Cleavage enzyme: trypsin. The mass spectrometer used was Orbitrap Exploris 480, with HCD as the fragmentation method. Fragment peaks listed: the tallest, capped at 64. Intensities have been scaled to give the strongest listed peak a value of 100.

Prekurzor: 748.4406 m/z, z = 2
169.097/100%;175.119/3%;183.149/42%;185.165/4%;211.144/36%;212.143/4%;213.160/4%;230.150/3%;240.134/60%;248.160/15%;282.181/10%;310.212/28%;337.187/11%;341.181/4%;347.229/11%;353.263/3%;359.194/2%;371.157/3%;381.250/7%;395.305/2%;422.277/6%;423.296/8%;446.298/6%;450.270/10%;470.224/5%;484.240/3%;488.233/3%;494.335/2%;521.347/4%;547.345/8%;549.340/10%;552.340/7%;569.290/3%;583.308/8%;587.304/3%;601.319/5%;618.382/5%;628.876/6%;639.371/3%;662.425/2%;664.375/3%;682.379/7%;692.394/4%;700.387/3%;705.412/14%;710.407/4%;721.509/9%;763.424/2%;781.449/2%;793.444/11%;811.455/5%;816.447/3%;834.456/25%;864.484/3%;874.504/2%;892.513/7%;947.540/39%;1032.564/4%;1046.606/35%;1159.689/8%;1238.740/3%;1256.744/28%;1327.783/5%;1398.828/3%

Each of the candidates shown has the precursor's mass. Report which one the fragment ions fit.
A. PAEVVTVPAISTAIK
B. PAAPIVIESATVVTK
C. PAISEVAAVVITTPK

Select B (PAAPIVIESATVVTK). Per candidate, the matched b and y ions number 5 for A, 20 for B and 4 for C.

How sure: 99%
Annotated peaks: 248.160: y2 | 347.229: y3 | 446.298: y4 | 547.345: y5 | 618.382: y6 | 705.412: y7 | 834.456: y8 | 947.540: y9 | 1046.606: y10 | 1159.689: y11 | 1256.744: y12 | 628.876: y12(2+) | 1327.783: y13 | 1398.828: y14 | 169.097: b2 | 240.134: b3 | 337.187: b4 | 450.270: b5 | 549.340: b6 | 662.425: b7 | 230.150: y2-18 | 816.447: y8-18 | 1238.740: y12-18 | 1032.564: b11-18 | 422.277: a5 | 521.347: a6 | 183.149: internal-PI-28 | 185.165: internal-IV-28 | 211.144: internal-PI | 213.160: internal-IV | 282.181: internal-API | 310.212: internal-PIV | 359.194: internal-SATV | 381.250: internal-APIV | 423.296: internal-PIVI | 552.340: internal-PIVIE | 639.371: internal-PIVIES